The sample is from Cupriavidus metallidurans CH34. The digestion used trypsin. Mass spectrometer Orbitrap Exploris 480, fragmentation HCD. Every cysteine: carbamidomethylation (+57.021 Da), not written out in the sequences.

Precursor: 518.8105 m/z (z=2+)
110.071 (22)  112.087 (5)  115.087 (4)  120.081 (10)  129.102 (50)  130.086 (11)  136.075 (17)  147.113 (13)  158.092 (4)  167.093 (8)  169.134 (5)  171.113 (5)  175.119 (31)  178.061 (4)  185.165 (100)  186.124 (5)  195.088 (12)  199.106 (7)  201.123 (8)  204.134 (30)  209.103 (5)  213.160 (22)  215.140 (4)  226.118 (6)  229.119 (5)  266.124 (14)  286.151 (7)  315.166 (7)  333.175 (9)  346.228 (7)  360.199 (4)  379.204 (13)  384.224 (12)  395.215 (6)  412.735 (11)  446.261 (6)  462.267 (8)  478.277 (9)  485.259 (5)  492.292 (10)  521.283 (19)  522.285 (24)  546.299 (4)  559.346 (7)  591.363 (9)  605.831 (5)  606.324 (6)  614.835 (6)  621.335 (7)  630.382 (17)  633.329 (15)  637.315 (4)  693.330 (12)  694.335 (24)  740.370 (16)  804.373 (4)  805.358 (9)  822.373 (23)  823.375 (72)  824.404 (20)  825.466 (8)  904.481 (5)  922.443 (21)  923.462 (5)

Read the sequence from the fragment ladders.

In neutral form, the 2+ precursor at m/z 518.8105 has a mass of 1035.606 Da.

y series, C-terminal residue first, counted from water plus a proton (19.018):
y1 147.113: +128.095 = K
y2 204.134: +57.021 = G
y3 333.175: +129.041 = E
y4 446.261: +113.086 = L/I
y5 559.346: +113.085 = L/I
y6 630.382: +71.036 = A
What remains between the final y ion and the whole peptide (MH+)? 406.23 = a gap, left open

Here is the b series, read from the N-terminus and starting from a proton (1.007):
b2 213.160: +212.153 = maybe L/I + V; order not shown
b(n) 478.277: +265.117 = maybe H + Q; order not shown
b(n) 591.363: +113.086 = L/I

Given the precursor mass, the b ion at 213.160 and the y ion at 630.382 break bonds that are 194.08 apart: maybe G + H; order not shown

These steps get as far as [212.153][194.08]ALLEGK, leaving the gaps open. L = Leu or Ile.

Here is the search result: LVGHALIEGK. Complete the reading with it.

LV weighs 212.152, for the gap of 212.153.
GH weighs 194.080, for the gap of 194.08.
The whole peptide comes to 1035.608 Da, against 1035.606 measured.

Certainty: near certain
Identified fragments: imm. H 110.071 | y1-H2O+ 129.102 | y1-NH3+ 130.086 | y1+ 147.113 | a2+ 185.165 | y2-H2O+ 186.124 | y2+ 204.134 | b2+ 213.160 | int. GHA 266.124 | y3-H2O+ 315.166 | y3+ 333.175 | y7++ 384.224 | y8++ 412.735 | y4+ 446.261 | y9++ 462.267 | b5+ 478.277 | y5+ 559.346 | b6+ 591.363 | y6+ 630.382